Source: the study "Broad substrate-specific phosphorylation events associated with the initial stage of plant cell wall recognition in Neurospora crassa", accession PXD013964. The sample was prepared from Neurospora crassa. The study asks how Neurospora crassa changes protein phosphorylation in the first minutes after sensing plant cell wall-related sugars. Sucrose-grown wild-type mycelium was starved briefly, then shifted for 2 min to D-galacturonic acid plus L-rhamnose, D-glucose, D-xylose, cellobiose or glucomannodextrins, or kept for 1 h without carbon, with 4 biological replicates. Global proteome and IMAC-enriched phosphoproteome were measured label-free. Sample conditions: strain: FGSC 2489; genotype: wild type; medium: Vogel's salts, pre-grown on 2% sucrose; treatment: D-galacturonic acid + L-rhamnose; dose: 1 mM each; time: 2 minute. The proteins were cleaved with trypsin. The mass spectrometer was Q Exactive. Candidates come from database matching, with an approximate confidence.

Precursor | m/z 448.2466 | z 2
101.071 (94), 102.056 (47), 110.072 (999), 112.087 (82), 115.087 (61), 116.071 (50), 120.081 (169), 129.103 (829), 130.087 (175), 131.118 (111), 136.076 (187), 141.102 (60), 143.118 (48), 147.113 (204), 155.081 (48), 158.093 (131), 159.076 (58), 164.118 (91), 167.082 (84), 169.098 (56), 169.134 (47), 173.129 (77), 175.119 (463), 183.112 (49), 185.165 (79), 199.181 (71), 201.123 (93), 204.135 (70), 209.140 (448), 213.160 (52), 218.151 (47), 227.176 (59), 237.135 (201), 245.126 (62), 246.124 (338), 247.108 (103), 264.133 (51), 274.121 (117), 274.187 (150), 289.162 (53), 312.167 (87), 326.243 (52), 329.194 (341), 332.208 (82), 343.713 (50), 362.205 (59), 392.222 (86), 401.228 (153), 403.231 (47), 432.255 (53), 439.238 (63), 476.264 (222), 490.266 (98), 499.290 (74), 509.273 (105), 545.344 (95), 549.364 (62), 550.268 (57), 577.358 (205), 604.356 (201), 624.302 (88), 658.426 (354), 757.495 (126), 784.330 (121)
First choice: QYKFPGR, confident
PTMs: none | Formula: C42H62N12O10 | Share of listed intensity explained: 26% | Cleavages seen: 4 of 6 | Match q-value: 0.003 | Taxon: Neurospora crassa | Measured neutral mass: 894.479 Da | Stretches of unproven order: Q1-Y2, P5-G6
Assigned peaks: a_1 at 101.07 | imm(R-NH3) at 112.09 | imm(F) at 120.08 | imm(Y) at 136.08 | y_1-NH3 at 158.09 | y_1 at 175.12 | a_2 at 264.13 | b_2-H2O at 274.12 | y_3-NH3 at 312.17 | y_3 at 329.19 | a_3 at 392.22 | prec-H2O++ at 439.24 | y_4 at 476.26 | b_4-NH3 at 550.27 | y_5 at 604.36